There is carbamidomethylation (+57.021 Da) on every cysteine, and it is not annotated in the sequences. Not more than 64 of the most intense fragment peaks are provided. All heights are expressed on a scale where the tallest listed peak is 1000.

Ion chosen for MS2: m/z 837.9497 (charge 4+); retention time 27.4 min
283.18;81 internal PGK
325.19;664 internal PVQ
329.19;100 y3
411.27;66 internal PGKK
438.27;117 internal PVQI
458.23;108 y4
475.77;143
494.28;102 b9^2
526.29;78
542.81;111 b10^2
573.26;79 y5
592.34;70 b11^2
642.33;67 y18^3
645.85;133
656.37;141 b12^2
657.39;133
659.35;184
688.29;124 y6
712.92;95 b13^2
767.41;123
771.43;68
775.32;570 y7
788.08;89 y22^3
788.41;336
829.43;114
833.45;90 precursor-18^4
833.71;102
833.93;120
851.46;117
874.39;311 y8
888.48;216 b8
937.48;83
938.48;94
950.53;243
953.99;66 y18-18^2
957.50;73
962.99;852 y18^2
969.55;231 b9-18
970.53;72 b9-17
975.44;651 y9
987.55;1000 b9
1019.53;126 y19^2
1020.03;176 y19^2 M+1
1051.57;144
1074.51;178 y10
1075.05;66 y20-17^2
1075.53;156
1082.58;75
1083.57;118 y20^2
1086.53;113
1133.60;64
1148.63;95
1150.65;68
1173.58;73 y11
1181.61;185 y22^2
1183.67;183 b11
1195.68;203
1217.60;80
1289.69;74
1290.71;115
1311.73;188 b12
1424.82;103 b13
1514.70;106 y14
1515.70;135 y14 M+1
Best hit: EGLFKAEIVPVQIPGKKPEDVVTVSDDEGPR
Reliability: 0.99
Mods: none
Chemical formula: C149H242N38O49
Error: +2.5 ppm
Explained intensity: 70%
Bond coverage: 16 of 30
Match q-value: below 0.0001
Protein: acetyl-CoA C-acetyltransferase (MXAN_3791, Q1D5V0)
Position in protein: 193-223
Organism: Myxococcus xanthus

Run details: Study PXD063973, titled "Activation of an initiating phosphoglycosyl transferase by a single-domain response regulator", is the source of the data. This sample is of Myxococcus xanthus DK 1622 origin. The sample: strain: DK1622 background; material: cells. Digestion of the proteins employed trypsin. Instrument and fragmentation method: Orbitrap Exploris 480, HCD.